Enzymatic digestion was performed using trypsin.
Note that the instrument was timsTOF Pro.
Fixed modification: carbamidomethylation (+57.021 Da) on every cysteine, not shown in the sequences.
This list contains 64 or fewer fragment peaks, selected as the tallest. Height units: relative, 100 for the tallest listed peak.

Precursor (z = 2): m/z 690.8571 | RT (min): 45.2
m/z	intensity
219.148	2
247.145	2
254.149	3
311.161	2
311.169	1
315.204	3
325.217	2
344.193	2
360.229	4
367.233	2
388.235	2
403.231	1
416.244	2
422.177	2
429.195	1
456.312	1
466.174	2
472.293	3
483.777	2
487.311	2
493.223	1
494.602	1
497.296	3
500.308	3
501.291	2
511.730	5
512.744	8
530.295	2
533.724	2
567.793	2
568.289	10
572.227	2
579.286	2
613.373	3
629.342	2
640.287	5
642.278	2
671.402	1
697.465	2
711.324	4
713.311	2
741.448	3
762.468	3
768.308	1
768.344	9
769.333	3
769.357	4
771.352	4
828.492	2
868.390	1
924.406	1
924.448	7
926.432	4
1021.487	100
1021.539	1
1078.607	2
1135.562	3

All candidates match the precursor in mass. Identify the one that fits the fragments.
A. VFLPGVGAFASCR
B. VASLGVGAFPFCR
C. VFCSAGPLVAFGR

Option: A; peptide: VFLPGVGAFASCR.

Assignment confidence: 99%
Fragment annotation:
  422.177 y3
  493.223 y4
  640.287 y5
  711.324 y6
  768.344 y7
  924.448 y9
  1021.487 y10
  567.793 y11(2+)
  247.145 b2
  360.229 b3
  613.373 b6
  219.148 a2
  254.149 internal PGV
  367.233 internal LPGV
  466.174 internal FASC